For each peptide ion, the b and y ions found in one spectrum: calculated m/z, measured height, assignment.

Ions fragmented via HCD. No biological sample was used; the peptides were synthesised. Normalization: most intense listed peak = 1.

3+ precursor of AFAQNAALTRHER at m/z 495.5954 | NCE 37
m/z: 175.119 rel: 0.36 annotation: y1;
m/z: 219.113 rel: 0.28 annotation: b2;
m/z: 290.150 rel: 0.03 annotation: b3;
m/z: 304.162 rel: 0.04 annotation: y2;
m/z: 349.688 rel: 0.04 annotation: y5²⁺;
m/z: 406.230 rel: 0.04 annotation: y6²⁺;
m/z: 441.220 rel: 0.10 annotation: y3;
m/z: 441.749 rel: 0.07 annotation: y7²⁺;
m/z: 477.267 rel: 0.13 annotation: y8²⁺;
m/z: 534.289 rel: 0.33 annotation: y9²⁺;
m/z: 598.318 rel: 0.34 annotation: y10²⁺;
m/z: 633.837 rel: 1.00 annotation: y11²⁺;
m/z: 698.369 rel: 0.01 annotation: y5;
m/z: 707.371 rel: 0.06 annotation: y12²⁺;
m/z: 882.490 rel: 0.01 annotation: y7

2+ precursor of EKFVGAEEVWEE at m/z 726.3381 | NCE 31
m/z: 148.060 rel: 1.00 annotation: y1;
m/z: 258.145 rel: 0.34 annotation: b2;
m/z: 277.103 rel: 0.63 annotation: y2;
m/z: 405.213 rel: 0.31 annotation: b3;
m/z: 445.716 rel: 0.06 annotation: b8²⁺;
m/z: 463.182 rel: 0.69 annotation: y3;
m/z: 504.282 rel: 0.34 annotation: b4;
m/z: 561.303 rel: 0.09 annotation: b5;
m/z: 562.251 rel: 0.06 annotation: y4;
m/z: 588.290 rel: 0.09 annotation: b10²⁺;
m/z: 632.340 rel: 0.20 annotation: b6;
m/z: 652.812 rel: 0.09 annotation: b11²⁺;
m/z: 761.383 rel: 0.23 annotation: b7;
m/z: 890.425 rel: 0.51 annotation: b8;
m/z: 989.494 rel: 0.97 annotation: b9;
m/z: 1175.573 rel: 0.40 annotation: b10;
m/z: 1304.616 rel: 0.11 annotation: b11

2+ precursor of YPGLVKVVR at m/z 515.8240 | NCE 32
m/z: 175.119 rel: 0.04 annotation: y1;
m/z: 261.123 rel: 0.04 annotation: b2;
m/z: 274.187 rel: 0.02 annotation: y2;
m/z: 300.713 rel: 0.01 annotation: y5²⁺;
m/z: 318.145 rel: 0.04 annotation: b3;
m/z: 357.255 rel: 0.02 annotation: y6²⁺;
m/z: 373.256 rel: 0.04 annotation: y3;
m/z: 385.766 rel: 0.10 annotation: y7²⁺;
m/z: 431.229 rel: 0.02 annotation: b4;
m/z: 434.292 rel: 1.00 annotation: y8²⁺;
m/z: 501.351 rel: 0.14 annotation: y4;
m/z: 530.297 rel: 0.01 annotation: b5;
m/z: 600.419 rel: 0.16 annotation: y5;
m/z: 713.503 rel: 0.05 annotation: y6;
m/z: 770.525 rel: 0.26 annotation: y7;
m/z: 867.577 rel: 0.09 annotation: y8

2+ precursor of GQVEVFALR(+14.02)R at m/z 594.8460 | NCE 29
m/z: 175.119 rel: 0.80 annotation: y1;
m/z: 186.087 rel: 1.00 annotation: b2;
m/z: 285.156 rel: 0.43 annotation: b3;
m/z: 388.250 rel: 0.78 annotation: y6²⁺;
m/z: 414.198 rel: 0.23 annotation: b4;
m/z: 452.772 rel: 0.09 annotation: y7²⁺;
m/z: 502.306 rel: 0.39 annotation: y8²⁺;
m/z: 529.357 rel: 0.09 annotation: y4;
m/z: 676.425 rel: 0.24 annotation: y5;
m/z: 775.494 rel: 0.10 annotation: y6;
m/z: 904.536 rel: 0.21 annotation: y7;
m/z: 1014.573 rel: 0.67 annotation: b9

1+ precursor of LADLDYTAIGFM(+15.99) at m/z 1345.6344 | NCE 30
m/z: 166.053 rel: 1.00 annotation: y1;
m/z: 185.128 rel: 0.32 annotation: b2;
m/z: 300.155 rel: 0.96 annotation: b3;
m/z: 313.122 rel: 0.86 annotation: y2;
m/z: 370.143 rel: 0.88 annotation: y3;
m/z: 413.239 rel: 0.30 annotation: b4;
m/z: 483.227 rel: 0.98 annotation: y4;
m/z: 528.266 rel: 0.88 annotation: b5;
m/z: 554.264 rel: 0.49 annotation: y5;
m/z: 655.312 rel: 0.20 annotation: y6;
m/z: 691.330 rel: 0.36 annotation: b6;
m/z: 792.377 rel: 0.64 annotation: b7;
m/z: 818.375 rel: 0.21 annotation: y7;
m/z: 863.415 rel: 0.80 annotation: b8;
m/z: 976.499 rel: 0.09 annotation: b9

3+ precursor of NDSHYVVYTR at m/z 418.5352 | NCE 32
m/z: 175.119 rel: 0.19 annotation: y1;
m/z: 220.119 rel: 0.05 annotation: y3²⁺;
m/z: 230.077 rel: 0.02 annotation: b2;
m/z: 269.653 rel: 0.02 annotation: y4²⁺;
m/z: 276.167 rel: 0.24 annotation: y2;
m/z: 439.230 rel: 1.00 annotation: y3;
m/z: 454.168 rel: 0.05 annotation: b4;
m/z: 469.248 rel: 0.09 annotation: y7²⁺;
m/z: 512.764 rel: 0.04 annotation: y8²⁺;
m/z: 538.298 rel: 0.41 annotation: y4;
m/z: 570.278 rel: 0.06 annotation: y9²⁺;
m/z: 617.231 rel: 0.05 annotation: b5;
m/z: 637.367 rel: 0.19 annotation: y5;
m/z: 716.300 rel: 0.03 annotation: b6;
m/z: 800.430 rel: 0.22 annotation: y6

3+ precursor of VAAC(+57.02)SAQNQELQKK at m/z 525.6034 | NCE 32
m/z: 147.113 rel: 0.13 annotation: y1;
m/z: 171.113 rel: 0.55 annotation: b2;
m/z: 242.150 rel: 0.09 annotation: b3;
m/z: 275.208 rel: 0.14 annotation: y2;
m/z: 387.229 rel: 0.03 annotation: y6²⁺;
m/z: 402.181 rel: 0.02 annotation: b4;
m/z: 403.266 rel: 0.10 annotation: y3;
m/z: 444.251 rel: 0.02 annotation: y7²⁺;
m/z: 508.280 rel: 0.04 annotation: y8²⁺;
m/z: 516.350 rel: 0.11 annotation: y4;
m/z: 543.799 rel: 0.12 annotation: y9²⁺;
m/z: 560.250 rel: 0.01 annotation: b6;
m/z: 587.315 rel: 0.45 annotation: y10²⁺;
m/z: 645.393 rel: 0.11 annotation: y5;
m/z: 667.330 rel: 0.62 annotation: y11²⁺;
m/z: 688.308 rel: 0.02 annotation: b7;
m/z: 702.849 rel: 1.00 annotation: y12²⁺;
m/z: 738.367 rel: 0.82 annotation: y13²⁺;
m/z: 773.452 rel: 0.11 annotation: y6;
m/z: 887.495 rel: 0.24 annotation: y7;
m/z: 1015.553 rel: 0.13 annotation: y8;
m/z: 1086.590 rel: 0.12 annotation: y9;
m/z: 1173.622 rel: 0.23 annotation: y10;
m/z: 1333.653 rel: 0.01 annotation: y11

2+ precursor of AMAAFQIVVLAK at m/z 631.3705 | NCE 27
m/z: 147.113 rel: 0.08 annotation: y1;
m/z: 203.085 rel: 0.69 annotation: b2;
m/z: 218.150 rel: 0.16 annotation: y2;
m/z: 274.122 rel: 0.71 annotation: b3;
m/z: 331.234 rel: 0.21 annotation: y3;
m/z: 345.159 rel: 0.27 annotation: b4;
m/z: 385.760 rel: 0.01 annotation: y7²⁺;
m/z: 430.302 rel: 0.19 annotation: y4;
m/z: 459.295 rel: 0.15 annotation: y8²⁺;
m/z: 492.228 rel: 0.08 annotation: b5;
m/z: 494.813 rel: 0.02 annotation: y9²⁺;
m/z: 529.371 rel: 0.23 annotation: y5;
m/z: 530.332 rel: 0.09 annotation: y10²⁺;
m/z: 595.852 rel: 0.07 annotation: y11²⁺;
m/z: 620.286 rel: 0.05 annotation: b6;
m/z: 642.455 rel: 0.34 annotation: y6;
m/z: 733.370 rel: 0.05 annotation: b7;
m/z: 770.513 rel: 0.60 annotation: y7;
m/z: 832.439 rel: 0.06 annotation: b8;
m/z: 917.582 rel: 0.94 annotation: y8;
m/z: 931.507 rel: 0.04 annotation: b9;
m/z: 988.619 rel: 0.63 annotation: y9;
m/z: 1059.656 rel: 1.00 annotation: y10

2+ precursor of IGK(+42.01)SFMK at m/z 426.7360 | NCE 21
m/z: 147.113 rel: 0.08 annotation: y1;
m/z: 171.113 rel: 0.10 annotation: b2;
m/z: 278.153 rel: 0.03 annotation: y2;
m/z: 341.218 rel: 0.07 annotation: b3;
m/z: 341.683 rel: 0.05 annotation: y5²⁺;
m/z: 370.194 rel: 0.03 annotation: y6²⁺;
m/z: 425.222 rel: 0.02 annotation: y3;
m/z: 512.254 rel: 0.13 annotation: y4;
m/z: 575.319 rel: 0.02 annotation: b5;
m/z: 682.359 rel: 0.22 annotation: y5;
m/z: 706.359 rel: 0.03 annotation: b6;
m/z: 739.381 rel: 1.00 annotation: y6